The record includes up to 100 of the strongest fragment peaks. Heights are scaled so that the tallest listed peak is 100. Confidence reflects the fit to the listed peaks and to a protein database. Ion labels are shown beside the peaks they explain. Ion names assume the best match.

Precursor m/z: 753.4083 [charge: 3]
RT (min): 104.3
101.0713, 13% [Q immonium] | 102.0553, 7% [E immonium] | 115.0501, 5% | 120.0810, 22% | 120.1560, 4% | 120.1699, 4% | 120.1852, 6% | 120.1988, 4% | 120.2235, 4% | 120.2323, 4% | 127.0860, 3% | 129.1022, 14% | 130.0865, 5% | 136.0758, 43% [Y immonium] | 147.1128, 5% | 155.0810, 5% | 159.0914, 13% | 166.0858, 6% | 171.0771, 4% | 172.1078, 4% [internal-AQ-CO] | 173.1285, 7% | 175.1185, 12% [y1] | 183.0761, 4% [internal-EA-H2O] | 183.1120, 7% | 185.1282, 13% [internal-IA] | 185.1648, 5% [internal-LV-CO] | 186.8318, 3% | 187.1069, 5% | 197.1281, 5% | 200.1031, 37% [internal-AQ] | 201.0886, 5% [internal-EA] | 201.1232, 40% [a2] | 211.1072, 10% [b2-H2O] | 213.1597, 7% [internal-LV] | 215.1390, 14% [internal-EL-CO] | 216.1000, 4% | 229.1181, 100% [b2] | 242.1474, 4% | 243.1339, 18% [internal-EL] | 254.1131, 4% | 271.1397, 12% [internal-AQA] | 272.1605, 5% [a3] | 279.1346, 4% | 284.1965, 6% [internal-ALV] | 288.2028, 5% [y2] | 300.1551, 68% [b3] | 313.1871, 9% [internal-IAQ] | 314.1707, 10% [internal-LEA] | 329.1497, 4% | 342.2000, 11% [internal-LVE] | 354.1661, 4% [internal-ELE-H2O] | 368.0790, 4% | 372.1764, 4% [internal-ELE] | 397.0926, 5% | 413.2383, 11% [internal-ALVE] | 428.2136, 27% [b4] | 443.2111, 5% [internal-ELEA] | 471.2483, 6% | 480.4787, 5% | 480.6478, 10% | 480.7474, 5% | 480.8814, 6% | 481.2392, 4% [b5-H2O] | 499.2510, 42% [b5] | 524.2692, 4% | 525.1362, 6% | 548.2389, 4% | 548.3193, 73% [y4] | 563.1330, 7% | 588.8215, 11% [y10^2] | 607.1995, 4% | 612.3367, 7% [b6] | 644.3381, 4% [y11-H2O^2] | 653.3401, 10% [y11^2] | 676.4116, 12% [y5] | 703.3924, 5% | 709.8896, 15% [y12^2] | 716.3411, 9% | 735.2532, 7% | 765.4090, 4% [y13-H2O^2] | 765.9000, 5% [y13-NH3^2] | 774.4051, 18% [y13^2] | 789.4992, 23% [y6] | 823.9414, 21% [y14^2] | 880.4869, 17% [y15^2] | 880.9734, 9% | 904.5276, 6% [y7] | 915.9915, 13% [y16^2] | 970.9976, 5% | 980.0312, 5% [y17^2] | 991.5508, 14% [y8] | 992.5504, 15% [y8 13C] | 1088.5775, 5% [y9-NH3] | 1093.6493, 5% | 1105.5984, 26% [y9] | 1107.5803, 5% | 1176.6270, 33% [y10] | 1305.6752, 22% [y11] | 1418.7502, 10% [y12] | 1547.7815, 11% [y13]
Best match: (fo)-SIAQALVELEANSDLKPYLR
Confidence: fairly high
Explained intensity: 78%
Bond coverage: 17 of 19
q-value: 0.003
Neutral mass: 2257.203 Da

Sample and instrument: Organism: Drosophila melanogaster. Digestion was done with trypsin. The fragmentation method was HCD, and the measurements were made on Q Exactive.